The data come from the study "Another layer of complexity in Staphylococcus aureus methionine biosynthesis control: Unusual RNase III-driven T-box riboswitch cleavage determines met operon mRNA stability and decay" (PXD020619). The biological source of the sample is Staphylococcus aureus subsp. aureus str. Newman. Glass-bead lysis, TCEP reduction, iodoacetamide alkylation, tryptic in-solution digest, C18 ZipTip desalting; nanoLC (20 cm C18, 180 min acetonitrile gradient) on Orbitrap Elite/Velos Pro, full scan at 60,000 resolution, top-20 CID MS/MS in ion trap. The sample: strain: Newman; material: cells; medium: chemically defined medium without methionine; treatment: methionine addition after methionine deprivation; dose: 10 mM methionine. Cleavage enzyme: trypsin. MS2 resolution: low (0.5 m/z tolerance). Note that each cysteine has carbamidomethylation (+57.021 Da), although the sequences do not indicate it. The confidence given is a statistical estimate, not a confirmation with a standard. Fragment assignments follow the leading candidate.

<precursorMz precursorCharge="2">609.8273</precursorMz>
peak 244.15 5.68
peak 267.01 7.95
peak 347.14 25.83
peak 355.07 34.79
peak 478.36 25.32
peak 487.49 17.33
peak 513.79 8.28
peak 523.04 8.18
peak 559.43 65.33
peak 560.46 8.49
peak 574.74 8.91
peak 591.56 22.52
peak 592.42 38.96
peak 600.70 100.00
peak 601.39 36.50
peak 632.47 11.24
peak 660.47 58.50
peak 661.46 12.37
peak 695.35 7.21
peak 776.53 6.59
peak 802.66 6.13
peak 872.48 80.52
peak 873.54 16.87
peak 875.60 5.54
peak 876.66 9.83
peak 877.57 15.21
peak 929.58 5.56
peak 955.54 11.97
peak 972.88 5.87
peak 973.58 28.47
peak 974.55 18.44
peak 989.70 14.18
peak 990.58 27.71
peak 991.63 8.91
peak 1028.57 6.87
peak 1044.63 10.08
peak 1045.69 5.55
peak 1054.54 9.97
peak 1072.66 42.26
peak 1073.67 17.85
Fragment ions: {"559.43": "y5", "802.66": "y7", "660.47": "b5", "872.48": "b7", "973.58": "b8", "487.49": "b8++", "1072.66": "b9", "244.15": "b2-NH3", "955.54": "b8-H2O", "1054.54": "b9-H2O", "632.47": "a5", "1044.63": "a9", "600.70": "prec-H2O++", "560.46": "y5 isotope", "661.46": "b5 isotope", "873.54": "b7 isotope", "974.55": "b8 isotope", "1073.67": "b9 isotope"}
Sequence: LFRNEPDTVK, probability 99%
Formula: C54H87N15O17
Monoisotopic mass: 1217.6404 Da
Explained intensity: 61%
Backbone bonds with an ion: 5 of 9
Residues the ladder does not order: L1-R3, N4-E5, P6-D7